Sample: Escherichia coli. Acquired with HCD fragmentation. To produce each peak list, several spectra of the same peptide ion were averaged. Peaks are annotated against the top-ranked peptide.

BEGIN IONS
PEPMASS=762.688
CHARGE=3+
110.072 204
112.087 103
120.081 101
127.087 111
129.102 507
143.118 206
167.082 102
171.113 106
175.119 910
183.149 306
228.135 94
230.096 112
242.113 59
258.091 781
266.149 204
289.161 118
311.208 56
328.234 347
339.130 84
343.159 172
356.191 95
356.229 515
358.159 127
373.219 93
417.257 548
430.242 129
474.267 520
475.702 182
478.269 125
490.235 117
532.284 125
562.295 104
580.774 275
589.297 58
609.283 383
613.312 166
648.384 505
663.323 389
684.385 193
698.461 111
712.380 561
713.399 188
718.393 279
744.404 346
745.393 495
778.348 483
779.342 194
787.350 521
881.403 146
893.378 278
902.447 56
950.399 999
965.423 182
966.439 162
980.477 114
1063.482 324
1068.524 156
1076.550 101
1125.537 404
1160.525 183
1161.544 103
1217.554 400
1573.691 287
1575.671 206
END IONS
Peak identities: y1 +R (175.119), y6 (779.342), b4 (356.229), b6 +PC[+57.0215] (613.312), b7 +V (712.380), b11 (1068.524), b12 +G (1125.537), b3-H2O 2+ (120.081), a4 (328.234), a7 (684.385), immonium R-NH3 (112.087)
First choice: KAGVPC[+57.0215]VPGSDGPLGDDMDKN[+0.9840]R, probability 90%
Formula: C93H152N28O35S2
Theoretical neutral mass: 2285.0416 Da
Matched intensity: 22%
From protein: Biotin carboxylase (accC, P24182)
Order taken from the database: K1-V4, P5-C6, P8-D11, P13-D16, D17-N21